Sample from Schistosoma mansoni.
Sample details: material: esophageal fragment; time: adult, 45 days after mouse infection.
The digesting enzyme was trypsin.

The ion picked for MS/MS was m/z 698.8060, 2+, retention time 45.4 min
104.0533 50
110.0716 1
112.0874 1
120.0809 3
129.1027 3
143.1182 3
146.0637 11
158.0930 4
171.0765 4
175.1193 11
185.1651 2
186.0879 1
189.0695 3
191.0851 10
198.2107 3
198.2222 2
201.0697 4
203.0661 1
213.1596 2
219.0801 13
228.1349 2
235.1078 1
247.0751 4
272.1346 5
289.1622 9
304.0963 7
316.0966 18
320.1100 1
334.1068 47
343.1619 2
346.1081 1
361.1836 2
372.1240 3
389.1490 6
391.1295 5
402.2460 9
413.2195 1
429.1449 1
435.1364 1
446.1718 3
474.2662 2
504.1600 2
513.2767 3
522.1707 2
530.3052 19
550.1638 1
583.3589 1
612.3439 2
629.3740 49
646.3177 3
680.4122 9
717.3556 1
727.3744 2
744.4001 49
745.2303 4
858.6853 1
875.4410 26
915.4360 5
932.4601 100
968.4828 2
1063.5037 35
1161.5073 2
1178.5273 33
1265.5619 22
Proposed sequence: MSDMGMDVQINR (confident, 99%)
Modified residues: none
Elemental formula: C54H93N17O20S3
Theoretical neutral mass: 1395.5945 Da
Precursor mass error: +2.1 ppm
Observed mass: 1395.597 Da
Order not shown by the fragments: none
Fragment matches:
104.0533  Imm-M
112.0874  Imm-R-NH3
158.0930  y1-NH3+
175.1193  y1+
189.0695  MG internal
191.0851  a2+
201.0697  b2-H2O+
203.0661  SD internal
219.0801  b2+
228.1349  VQ internal
247.0751  DM internal
272.1346  y2-NH3+
289.1622  y2+
304.0963  DMG internal
316.0966  b3-H2O+
320.1100  MGM internal
334.1068  b3+
343.1619  DVQ internal
391.1295  SDMG internal
402.2460  y3+
435.1364  DMGM internal
504.1600  b5-H2O+
513.2767  y4-NH3+
522.1707  b5+
530.3052  y4+
612.3439  y5-NH3+
629.3740  y5+
727.3744  y6-NH3+
744.4001  y6+
875.4410  y7+
915.4360  y8-NH3+
932.4601  y8+
1063.5037  y9+
1161.5073  y10-NH3+
1178.5273  y10+
1265.5619  y11+